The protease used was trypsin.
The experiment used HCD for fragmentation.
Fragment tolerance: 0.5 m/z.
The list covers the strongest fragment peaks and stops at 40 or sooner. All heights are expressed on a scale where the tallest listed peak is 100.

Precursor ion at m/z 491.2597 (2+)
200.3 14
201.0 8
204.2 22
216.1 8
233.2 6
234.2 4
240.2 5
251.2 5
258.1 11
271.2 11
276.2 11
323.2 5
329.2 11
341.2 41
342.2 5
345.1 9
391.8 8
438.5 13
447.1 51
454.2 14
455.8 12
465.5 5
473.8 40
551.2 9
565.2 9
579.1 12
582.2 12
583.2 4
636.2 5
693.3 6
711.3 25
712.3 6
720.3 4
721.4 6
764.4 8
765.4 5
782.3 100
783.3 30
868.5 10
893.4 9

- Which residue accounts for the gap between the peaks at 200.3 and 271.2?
  Measured gap 70.9 versus residue mass 71.0: a match to alanine (A).

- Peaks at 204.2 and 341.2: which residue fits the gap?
  The residue matching the gap of 137.0 is histidine (H), residue mass 137.1.

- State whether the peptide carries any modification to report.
  No reportable modification.

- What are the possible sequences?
  AQAEQLHGK (99%)

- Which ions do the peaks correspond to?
  204.2 → y2
341.2 → y3
454.2 → y4
582.2 → y5
711.3 → y6
782.3 → y7
391.8 → y7²⁺
455.8 → y8²⁺
200.3 → b2
271.2 → b3
323.2 → y3-H2O
565.2 → y5-NH3
693.3 → y6-H2O
764.4 → y7-H2O
893.4 → y8-NH3
583.2 → y5 isotope
712.3 → y6 isotope
783.3 → y7 isotope